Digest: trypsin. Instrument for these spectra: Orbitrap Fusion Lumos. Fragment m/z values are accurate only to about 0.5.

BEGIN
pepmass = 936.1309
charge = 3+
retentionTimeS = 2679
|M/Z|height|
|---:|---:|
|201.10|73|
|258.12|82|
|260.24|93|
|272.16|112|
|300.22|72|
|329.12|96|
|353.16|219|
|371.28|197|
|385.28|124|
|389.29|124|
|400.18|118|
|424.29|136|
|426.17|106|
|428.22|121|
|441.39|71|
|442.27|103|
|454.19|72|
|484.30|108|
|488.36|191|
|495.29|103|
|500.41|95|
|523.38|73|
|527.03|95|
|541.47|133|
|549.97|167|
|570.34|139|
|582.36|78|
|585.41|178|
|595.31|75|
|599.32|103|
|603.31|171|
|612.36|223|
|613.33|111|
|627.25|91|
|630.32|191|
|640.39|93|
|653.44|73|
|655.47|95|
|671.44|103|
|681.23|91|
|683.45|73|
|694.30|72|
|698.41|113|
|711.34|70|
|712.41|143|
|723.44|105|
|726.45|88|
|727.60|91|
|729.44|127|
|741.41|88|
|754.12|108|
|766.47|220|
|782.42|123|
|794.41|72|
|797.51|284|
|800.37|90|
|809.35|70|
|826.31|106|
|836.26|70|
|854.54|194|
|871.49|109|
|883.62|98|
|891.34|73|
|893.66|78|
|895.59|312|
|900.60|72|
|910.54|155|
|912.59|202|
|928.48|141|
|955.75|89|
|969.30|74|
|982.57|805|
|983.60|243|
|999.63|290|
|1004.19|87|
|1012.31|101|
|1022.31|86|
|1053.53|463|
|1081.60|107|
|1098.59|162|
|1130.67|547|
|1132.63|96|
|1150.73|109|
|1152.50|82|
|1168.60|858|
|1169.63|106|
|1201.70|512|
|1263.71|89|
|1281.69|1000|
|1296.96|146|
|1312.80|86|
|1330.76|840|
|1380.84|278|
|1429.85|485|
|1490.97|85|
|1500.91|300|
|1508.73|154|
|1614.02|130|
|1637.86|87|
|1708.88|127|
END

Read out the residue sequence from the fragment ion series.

A precursor at m/z 936.1309 with charge 3+ means a neutral mass of 2805.371 Da.

The y ions, taken from the C-terminus, build up from water plus a proton (19.018):
y2 260.24: +241.22 = tentatively K/Q + L/I, order unknown
y3 389.29: +129.05 = E
y4 488.36: +99.07 = V
y5 603.31: +114.95 = D
y6 766.47: +163.16 = Y
y7 895.59: +129.12 = E
y8 982.57: +86.98 = S
y9 1053.53: +70.96 = A
y10 1168.60: +115.07 = D
y11 1281.69: +113.09 = L/I
y12 1380.84: +99.15 = V
y13 1508.73: +127.89 = K/Q
y14 1637.86: +129.13 = E
y15 1708.88: +71.02 = A
Mass difference, last y ion to MH+: 1097.50 = a stretch that the mass alone does not identify

b series, N-terminal end first, starting from the mass of a proton (1.007):
b? 630.32: +629.31 = a stretch that the mass alone does not identify
b? 729.44: +99.12 = V
b? 800.37: +70.93 = A
b? 871.49: +71.12 = A
b? 928.48: +56.99 = G
b? 999.63: +71.15 = A
b? 1098.59: +98.96 = V

Partial sequence: [gap 629.31]VAAGAVAE(K/Q)VLDASEYDVE[gap 241.22]. Mass does not tell L from I, so L stands for either.

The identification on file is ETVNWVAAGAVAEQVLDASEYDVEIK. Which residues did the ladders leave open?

Gap 629.31 -> ETVNW (629.281)
Gap 241.22 -> IK (241.179)
The whole peptide comes to 2805.371 Da, against 2805.371 measured.

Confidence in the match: high, 99%
Fragment assignments: y11+ = 1281.69; y10+ = 1168.60; b25++ = 1330.76; y8+ = 982.57; y9+ = 1053.53; y7+ = 895.59; b10+ = 999.63; y12+ = 1380.84; y8+ isotope = 983.60; b5-H2O+ = 612.36; y6+ = 766.47; y3-H2O+ = 371.28; b5+ = 630.32; y4+ = 488.36; y5-H2O+ or b12++ = 585.41; y5+ = 603.31; b11+ = 1098.59; b9-H2O+ = 910.54; y13+ = 1508.73; b6-NH3+ = 712.41; b9+ = 928.48; b6+ = 729.44; y15+ = 1708.88; y3+ = 389.29; b7-H2O+ = 782.42; b8+ = 871.49; b11-NH3+ = 1081.60; b4-H2O+ = 426.17; y2+ = 260.24; b7+ = 800.37; y11-H2O+ = 1263.71; y19++ = 1004.19; y14+ = 1637.86; a9+ = 900.60; b6-H2O+ = 711.34